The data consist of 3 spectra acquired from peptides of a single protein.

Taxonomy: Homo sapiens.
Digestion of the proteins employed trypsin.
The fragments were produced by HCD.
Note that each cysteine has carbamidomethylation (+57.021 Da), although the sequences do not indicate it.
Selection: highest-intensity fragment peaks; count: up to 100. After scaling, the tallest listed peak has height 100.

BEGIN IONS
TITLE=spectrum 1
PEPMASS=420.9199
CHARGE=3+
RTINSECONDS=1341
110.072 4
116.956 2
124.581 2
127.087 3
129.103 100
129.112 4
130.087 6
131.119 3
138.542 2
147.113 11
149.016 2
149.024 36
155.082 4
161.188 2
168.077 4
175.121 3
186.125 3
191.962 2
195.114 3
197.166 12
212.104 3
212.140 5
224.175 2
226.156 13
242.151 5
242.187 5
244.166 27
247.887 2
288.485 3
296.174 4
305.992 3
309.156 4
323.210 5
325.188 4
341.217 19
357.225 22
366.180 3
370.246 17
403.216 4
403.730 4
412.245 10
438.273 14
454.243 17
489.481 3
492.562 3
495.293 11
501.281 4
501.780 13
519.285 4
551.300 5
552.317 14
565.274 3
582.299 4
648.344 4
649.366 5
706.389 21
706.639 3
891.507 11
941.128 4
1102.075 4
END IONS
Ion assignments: 147.11 is y1 +K | 244.17 is y2 +P | 341.22 is y3 +P | 438.27 is y4 +P | 495.29 is y5 +G | 552.32 is y6 +G | 649.37 is y7 +P | 325.19 is y7++ | 706.39 is y8 +G | 891.51 is y10 +GK | 242.19 is b2 +KL | 370.25 is b3 +Q | 412.25 is b9++ | 129.10 is y1-H2O | 130.09 is y1-NH3 | 226.16 is y2-H2O | 323.21 is y3-H2O | 224.18 is b2-H2O | 403.73 is b9-NH3++ | 212.10 is int. GPG | 309.16 is int. PGGP
Proposed peptide: KLQGKGPGGPPPK (0.99)

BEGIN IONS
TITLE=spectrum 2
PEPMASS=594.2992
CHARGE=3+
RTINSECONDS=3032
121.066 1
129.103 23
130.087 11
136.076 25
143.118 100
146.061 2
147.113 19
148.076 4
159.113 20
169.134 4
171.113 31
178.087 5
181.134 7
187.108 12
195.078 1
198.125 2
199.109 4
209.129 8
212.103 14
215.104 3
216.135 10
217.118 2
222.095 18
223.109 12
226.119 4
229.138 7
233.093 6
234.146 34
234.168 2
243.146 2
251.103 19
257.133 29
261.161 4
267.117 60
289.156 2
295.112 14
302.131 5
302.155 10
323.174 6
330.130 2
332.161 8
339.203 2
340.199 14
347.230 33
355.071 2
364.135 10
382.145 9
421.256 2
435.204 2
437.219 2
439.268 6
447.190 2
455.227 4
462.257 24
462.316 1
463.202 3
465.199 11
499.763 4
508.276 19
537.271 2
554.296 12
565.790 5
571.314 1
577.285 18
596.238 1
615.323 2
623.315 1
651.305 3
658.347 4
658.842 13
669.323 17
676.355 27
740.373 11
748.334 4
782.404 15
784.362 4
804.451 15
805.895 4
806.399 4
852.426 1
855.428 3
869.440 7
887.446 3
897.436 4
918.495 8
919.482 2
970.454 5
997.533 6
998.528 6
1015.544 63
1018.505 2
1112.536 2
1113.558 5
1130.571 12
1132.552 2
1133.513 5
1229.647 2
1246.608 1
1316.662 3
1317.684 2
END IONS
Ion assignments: 147.11 is y1 +K | 234.15 is y2 +S | 347.23 is y3 +L | 462.26 is y4 +D | 577.29 is y5 +D | 676.36 is y6 +V | 804.45 is y7 +K | 918.50 is y8 +N | 1015.54 is y9 +P | 508.28 is y9++ | 1130.57 is y10 +N[Deamidated] | 565.79 is y10++ | 1229.65 is y11 +V | 615.32 is y11++ | 1316.66 is y12 +S | 658.84 is y12++ | 740.37 is y13++ +Y | 805.90 is y14++ +M | 171.11 is b2 +GL | 302.16 is b3 +M | 129.10 is y1-H2O | 130.09 is y1-NH3 | 216.14 is y2-H2O | 217.12 is y2-NH3 | 658.35 is y6-H2O | 997.53 is y9-H2O | 998.53 is y9-NH3 | 499.76 is y9-NH3++ | 748.33 is b7-H2O | 143.12 is a2 | 159.11 is int. SV-CO | 187.11 is int. SV | 212.10 is int. PN | 215.10 is int. VN[Deamidated] | 223.11 is int. YS-CO | 233.09 is int. YS-H2O | 243.15 is int. NK | 251.10 is int. YS | 267.12 is int. MY-CO | 295.11 is int. MY | 330.13 is int. VDD | 340.20 is int. PNK | 364.14 is int. MYS-H2O | 382.15 is int. MYS | 439.27 is int. PNKV | 455.23 is int. N[Deamidated]PNK | 465.20 is int. YSVN[Deamidated] | 554.30 is int. PNKVD | 669.32 is int. PNKVDD | 136.08 is immonium Y | 806.40 is y14++ iso1
Proposed peptide: GLMYSVN[Deamidated]PNKVDDLSK (0.99)

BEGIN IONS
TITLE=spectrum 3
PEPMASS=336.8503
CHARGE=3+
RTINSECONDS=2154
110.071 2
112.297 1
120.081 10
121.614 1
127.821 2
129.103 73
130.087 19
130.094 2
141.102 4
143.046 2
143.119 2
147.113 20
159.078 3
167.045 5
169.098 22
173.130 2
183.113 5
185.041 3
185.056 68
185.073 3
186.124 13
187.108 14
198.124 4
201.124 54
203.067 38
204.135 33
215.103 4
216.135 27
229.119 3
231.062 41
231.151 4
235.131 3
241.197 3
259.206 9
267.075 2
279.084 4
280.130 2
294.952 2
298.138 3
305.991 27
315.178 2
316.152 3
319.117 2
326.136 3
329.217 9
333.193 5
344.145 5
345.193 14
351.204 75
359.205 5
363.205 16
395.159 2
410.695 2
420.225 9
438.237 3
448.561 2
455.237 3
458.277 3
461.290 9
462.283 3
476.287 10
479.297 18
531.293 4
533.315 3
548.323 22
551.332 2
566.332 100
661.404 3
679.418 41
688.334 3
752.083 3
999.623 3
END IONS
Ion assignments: 147.11 is y1 +K | 204.14 is y2 +G | 351.20 is y3 +F | 479.30 is y4 +K | 566.33 is y5 +S | 679.42 is y6 +L | 455.24 is y8++ +DD | 215.10 is b2 +VD | 129.10 is y1-H2O | 130.09 is y1-NH3 | 186.12 is y2-H2O | 333.19 is y3-H2O | 461.29 is y4-H2O | 548.32 is y5-H2O | 661.40 is y6-H2O | 187.11 is a2 | 298.14 is int. DLS-H2O | 316.15 is int. DLS | 329.22 is int. LSK | 344.15 is int. DDL | 345.19 is int. SKF-H2O | 363.21 is int. SKF | 420.23 is int. SKFG | 476.29 is int. LSKF | 120.08 is immonium F
Proposed peptide: VDDLSKFGK (0.99)

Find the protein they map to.
Gastrokine-1 (GKN1, Q9NS71).

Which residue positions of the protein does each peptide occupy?
KLQGKGPGGPPPK (105-117), GLMYSVNPNKVDDLSK (118-133), VDDLSKFGK (128-136).

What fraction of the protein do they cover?
17% coverage, from 32 of 185 residues.